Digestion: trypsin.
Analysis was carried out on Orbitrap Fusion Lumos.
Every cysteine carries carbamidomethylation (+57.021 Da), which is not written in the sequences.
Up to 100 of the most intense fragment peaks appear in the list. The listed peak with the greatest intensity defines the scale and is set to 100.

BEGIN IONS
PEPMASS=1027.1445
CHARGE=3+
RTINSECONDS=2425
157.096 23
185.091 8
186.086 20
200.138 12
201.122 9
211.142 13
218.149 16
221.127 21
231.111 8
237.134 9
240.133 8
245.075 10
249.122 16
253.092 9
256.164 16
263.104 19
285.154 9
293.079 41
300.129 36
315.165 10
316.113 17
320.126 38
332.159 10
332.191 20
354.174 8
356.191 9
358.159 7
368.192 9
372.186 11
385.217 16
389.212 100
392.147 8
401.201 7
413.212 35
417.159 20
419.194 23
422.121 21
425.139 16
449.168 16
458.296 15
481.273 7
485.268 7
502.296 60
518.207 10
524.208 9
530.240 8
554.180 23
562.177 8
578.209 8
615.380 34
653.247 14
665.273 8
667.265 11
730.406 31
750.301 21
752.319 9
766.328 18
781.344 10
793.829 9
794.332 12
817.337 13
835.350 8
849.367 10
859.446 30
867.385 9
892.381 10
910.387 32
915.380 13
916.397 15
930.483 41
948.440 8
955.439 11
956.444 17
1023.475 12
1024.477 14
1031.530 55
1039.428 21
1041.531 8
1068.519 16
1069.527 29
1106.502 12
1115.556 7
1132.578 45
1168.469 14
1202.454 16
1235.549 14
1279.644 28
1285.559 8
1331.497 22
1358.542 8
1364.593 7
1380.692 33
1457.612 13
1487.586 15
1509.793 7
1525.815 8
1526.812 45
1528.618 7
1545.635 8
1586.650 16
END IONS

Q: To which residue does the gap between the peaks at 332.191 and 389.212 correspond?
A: Difference 57.021, in line with glycine (G) (residue mass 57.021).

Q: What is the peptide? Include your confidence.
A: VGVM[+31.9898]EEGTVVHDGDEITFTTAEDIIGNAK (confidence 90%)

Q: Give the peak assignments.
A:
  157.096 b2
  200.138 y2-H2O
  201.122 y2-NH3
  218.149 y2
  256.164 b3
  285.154 int. IGN
  315.165 y3-NH3
  316.113 int. EEG
  320.126 int. GVM[+31.9898]
  332.191 y3
  356.191 int. IGNA
  358.159 int. DEI
  372.186 y4-NH3
  389.212 y4
  392.147 int. VM[+31.9898]E
  417.159 int. EEGT
  419.194 b4
  422.121 int. M[+31.9898]EE
  425.139 int. HDGD
  449.168 int. GVM[+31.9898]E
  485.268 y5-NH3
  502.296 y5
  615.380 y6
  730.406 y7
  793.829 b15++
  794.332 b15++ isotope
  817.337 b8-H2O
  835.350 b8
  859.446 y8
  916.397 b9-H2O
  930.483 y9
  1031.530 y10
  1115.556 y11-NH3
  1132.578 y11
  1279.644 y12
  1285.559 b12
  1380.692 y13
  1457.612 b14
  1586.650 b15

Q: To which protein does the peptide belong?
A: Pyruvate kinase (Fjoh_1141, A5FKV1), residues 77 to 105.

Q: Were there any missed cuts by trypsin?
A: None present.